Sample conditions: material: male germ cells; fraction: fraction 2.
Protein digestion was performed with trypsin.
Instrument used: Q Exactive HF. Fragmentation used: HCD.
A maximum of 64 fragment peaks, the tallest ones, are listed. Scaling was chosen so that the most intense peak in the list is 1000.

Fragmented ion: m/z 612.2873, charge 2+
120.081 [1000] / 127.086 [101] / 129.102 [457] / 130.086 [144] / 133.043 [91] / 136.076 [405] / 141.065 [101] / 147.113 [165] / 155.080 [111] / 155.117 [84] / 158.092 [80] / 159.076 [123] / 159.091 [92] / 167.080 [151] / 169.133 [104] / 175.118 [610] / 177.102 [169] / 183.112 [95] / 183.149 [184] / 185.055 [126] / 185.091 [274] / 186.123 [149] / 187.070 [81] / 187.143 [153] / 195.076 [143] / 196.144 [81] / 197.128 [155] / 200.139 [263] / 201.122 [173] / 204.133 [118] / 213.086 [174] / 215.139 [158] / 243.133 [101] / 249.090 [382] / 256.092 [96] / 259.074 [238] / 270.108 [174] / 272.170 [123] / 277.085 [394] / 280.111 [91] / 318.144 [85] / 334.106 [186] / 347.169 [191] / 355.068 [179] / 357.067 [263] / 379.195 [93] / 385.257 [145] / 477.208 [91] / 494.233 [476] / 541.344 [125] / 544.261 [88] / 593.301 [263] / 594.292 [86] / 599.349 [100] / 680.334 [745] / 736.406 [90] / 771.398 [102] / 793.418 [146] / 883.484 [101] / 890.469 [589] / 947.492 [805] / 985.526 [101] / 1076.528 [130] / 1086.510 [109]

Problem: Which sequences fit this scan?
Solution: M[Oxidation]EGPLSVFGDR, almost certain

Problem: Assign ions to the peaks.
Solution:
120.081	F immonium
127.086	internal GP-CO
155.080	internal GP
158.092	y1-NH3
159.076	internal EG-CO
175.118	y1
183.112	internal LS-H2O
187.070	internal EG
201.122	internal LS
213.086	b2-CH4SO
249.090	a2
259.074	b2-H2O
270.108	b3-CH4SO
277.085	b2
334.106	b3
347.169	y3
477.208	y4-NH3
494.233	y4
593.301	y5
680.334	y6
793.418	y7
890.469	y8
947.492	y9
1076.528	y10

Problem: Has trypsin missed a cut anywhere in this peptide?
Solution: No.

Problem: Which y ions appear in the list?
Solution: y1, y3, y4, y5, y6, y7, y8, y9 and y10.

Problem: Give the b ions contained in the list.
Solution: b2 and b3.

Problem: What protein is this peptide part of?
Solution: T-complex protein 1 subunit alpha (Tcp1, P11983), residues 1 to 11.